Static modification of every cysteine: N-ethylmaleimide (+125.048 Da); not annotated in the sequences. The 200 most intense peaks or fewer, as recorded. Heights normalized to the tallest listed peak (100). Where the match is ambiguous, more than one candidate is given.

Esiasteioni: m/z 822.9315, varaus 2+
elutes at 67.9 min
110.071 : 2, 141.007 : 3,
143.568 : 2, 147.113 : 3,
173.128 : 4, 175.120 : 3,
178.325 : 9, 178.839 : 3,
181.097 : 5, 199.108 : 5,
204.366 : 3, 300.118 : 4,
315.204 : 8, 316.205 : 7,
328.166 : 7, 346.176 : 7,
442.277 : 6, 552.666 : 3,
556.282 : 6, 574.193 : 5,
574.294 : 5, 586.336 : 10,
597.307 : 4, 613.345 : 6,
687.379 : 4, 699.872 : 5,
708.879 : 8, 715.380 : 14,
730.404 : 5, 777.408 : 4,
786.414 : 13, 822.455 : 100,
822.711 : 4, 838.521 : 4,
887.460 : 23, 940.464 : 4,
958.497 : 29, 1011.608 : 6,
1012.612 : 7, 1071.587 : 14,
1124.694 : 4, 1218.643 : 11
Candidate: LDPTFLATAEGSPVAR
Probability: 75%
Could also be: IDPTFLATAEGSPVAR, probability 25%
The sequence fits with Ile and with Leu.
Measured neutral mass: 1643.848 Da
Labelled peaks (first sequence): 958.497: y10+, 887.460: y9+, 1071.587: y11+, 715.380: y7+, 786.414: y8+, 1218.643: y12+, 586.336: y6+, 708.879: y14++, 328.166: int(PTF-H2O), 346.176: int(PTF), 442.277: y4+, 556.282: b5-H2O+, 181.097: int(PT-H2O), 199.108: int(PT), 574.294: b5+, 699.872: y14-H2O++, 687.379: b6+, 175.120: y1+

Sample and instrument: Organisms in this study: Yarrowia lipolytica and Rhodotorula toruloides. Recorded for this sample: strain: IFO0880; material: cells; method: label-free data-dependent acquisition, Orbitrap Fusion Lumos. Proteins were proteolysed with trypsin. Spectra were acquired by HCD fragmentation.